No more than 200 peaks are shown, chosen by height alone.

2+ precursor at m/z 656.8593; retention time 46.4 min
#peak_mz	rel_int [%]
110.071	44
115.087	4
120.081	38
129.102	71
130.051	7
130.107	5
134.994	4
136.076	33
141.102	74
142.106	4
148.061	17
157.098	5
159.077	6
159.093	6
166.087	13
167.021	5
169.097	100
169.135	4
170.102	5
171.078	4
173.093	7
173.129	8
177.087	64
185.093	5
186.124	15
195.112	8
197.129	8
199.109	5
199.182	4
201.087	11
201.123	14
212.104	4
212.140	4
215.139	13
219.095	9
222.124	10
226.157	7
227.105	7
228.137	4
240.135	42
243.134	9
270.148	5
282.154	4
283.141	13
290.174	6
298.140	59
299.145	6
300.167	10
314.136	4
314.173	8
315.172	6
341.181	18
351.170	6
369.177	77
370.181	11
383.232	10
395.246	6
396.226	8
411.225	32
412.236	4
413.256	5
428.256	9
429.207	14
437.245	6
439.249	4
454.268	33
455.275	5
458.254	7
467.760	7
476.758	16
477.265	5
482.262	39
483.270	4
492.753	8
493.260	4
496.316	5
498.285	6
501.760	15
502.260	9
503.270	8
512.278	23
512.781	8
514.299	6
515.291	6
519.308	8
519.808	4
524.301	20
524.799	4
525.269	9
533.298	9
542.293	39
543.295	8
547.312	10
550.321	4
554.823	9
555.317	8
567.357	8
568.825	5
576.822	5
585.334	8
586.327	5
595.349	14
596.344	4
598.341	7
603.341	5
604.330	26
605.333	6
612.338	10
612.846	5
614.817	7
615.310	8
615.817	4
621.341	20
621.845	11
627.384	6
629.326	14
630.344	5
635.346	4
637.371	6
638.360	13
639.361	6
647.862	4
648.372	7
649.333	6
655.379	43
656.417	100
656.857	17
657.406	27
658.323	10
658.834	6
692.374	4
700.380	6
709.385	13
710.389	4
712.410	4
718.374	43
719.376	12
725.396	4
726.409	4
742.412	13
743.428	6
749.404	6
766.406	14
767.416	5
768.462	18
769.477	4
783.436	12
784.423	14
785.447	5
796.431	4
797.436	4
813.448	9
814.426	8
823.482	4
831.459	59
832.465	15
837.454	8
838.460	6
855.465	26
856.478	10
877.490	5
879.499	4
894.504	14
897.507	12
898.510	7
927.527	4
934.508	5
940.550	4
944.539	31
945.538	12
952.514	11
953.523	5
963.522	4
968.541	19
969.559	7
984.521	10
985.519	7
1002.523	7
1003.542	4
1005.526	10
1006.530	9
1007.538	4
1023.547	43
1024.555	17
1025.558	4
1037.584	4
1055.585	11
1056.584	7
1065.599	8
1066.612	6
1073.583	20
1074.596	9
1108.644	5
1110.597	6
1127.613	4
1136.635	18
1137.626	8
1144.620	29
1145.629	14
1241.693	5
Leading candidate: APAEILNGKEISA (prob. 99%)
Chemical formula: C57H97N15O20 | Theoretical neutral mass: 1311.7034 Da | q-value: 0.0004 | Source protein: C-1-tetrahydrofolate synthase, cytoplasmic (MTHFD1, P11586) | Residues: 2-14 | Measured neutral mass: 1311.704 Da
Annotation: b2 = 169.097 | b4 = 369.177 | a2 = 141.102 | y2 = 177.087 | internal-PAE = 298.140 | y8 = 831.459 | y7 = 718.374 | b10 = 1023.547 | b3 = 240.135 | b5 = 482.262 | a5 = 454.268 | internal-PAEI = 411.225 | y9 = 944.539 | y11 = 1144.620 | y6 = 604.330 | b10++ = 512.278 | y12++ = 621.341 | y10 = 1073.583 | a4 = 341.181 | b11 = 1136.635 | b10 13C = 1024.555 | precursor++ = 656.857 | internal-GK = 186.124 | y8 13C = 832.465 | b6 = 595.349 | internal-IS = 201.123 | internal-NGKE = 429.207 | y11 13C = 1145.629 | b8 = 766.406 | b9 = 894.504 | internal-EI-CO = 215.139 | b7 = 709.385 | y7 13C = 719.376 | y9 13C = 945.538 | internal-AE = 201.087 | b4 13C = 370.181 | y12++ 13C = 621.845 | b3-H2O = 222.124 | b12++ = 612.338 | y5 = 547.312 | internal-NGK = 300.167 | y8-H2O = 813.448 | internal-EI = 243.134 | internal-AEI = 314.173 | b10-H2O++ = 503.270 | y8-NH3 = 814.426 | b10++ 13C = 512.781 | internal-IS-CO = 173.129 | internal-AE-CO = 173.093 | y6 13C = 605.333 | y2-H2O = 159.077 | b4-H2O = 351.170 | internal-PAE 13C = 299.145 | y3 = 290.174 | b2 13C = 170.102 | a5 13C = 455.275 | a11 = 1108.644 | b11++ = 568.825 | b8 13C = 767.416 | b10 13C2 = 1025.558 | internal-LN = 228.137 | a2 13C = 142.106 | b7 13C = 710.389 | a3 = 212.140

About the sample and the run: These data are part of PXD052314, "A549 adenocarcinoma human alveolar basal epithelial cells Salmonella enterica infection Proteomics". The study's record names Escherichia coli and Homo sapiens. Experimental condition: strain: A549; material: cells. Take into account that no protease digestion was applied to these peptides. Spectra were recorded on Orbitrap Exploris 480 using HCD fragmentation.